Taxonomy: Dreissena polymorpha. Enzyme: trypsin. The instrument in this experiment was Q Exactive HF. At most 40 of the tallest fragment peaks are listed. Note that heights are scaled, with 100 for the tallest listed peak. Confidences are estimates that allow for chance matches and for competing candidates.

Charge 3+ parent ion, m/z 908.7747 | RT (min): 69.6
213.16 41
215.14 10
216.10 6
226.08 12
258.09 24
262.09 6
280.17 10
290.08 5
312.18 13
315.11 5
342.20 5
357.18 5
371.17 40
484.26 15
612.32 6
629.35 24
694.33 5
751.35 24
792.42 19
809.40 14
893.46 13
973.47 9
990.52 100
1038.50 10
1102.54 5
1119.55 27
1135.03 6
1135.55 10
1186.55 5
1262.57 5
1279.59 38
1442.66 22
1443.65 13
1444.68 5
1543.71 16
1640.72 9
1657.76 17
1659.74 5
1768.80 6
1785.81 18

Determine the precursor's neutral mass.
2723.302 Da; that is (m/z − 1.00728) times 3.

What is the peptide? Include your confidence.
VLENPC(cam)LIQNTYC(cam)EPTYGFIHR
ID confidence: 0.90
Close rivals: none close

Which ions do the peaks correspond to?
213.16  b2
216.10  int NT
258.09  int PC(cam)
262.09  int C(cam)E-CO
290.08  int C(cam)E
312.18  y2
342.20  b3
357.18  int LEN
371.17  int PC(cam)L
484.26  int PC(cam)LI
612.32  y5-NH3
629.35  y5
792.42  y6
809.40  b7-NH3
893.46  y7
990.52  y8
1102.54  y9-NH3
1119.55  y9
1135.03  y18²⁺
1262.57  y10-NH3
1279.59  y10
1442.66  y11
1543.71  y12
1640.72  y13-NH3
1657.76  y13
1768.80  y14-NH3
1785.81  y14

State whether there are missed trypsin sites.
None present.

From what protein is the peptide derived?
Integrin beta (DPMN_058426, A0A9D4HFH2), residues 188 to 209.

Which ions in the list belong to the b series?
b2 and b3.

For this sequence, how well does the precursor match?
Expected m/z 908.7685; deviation +6.9 ppm.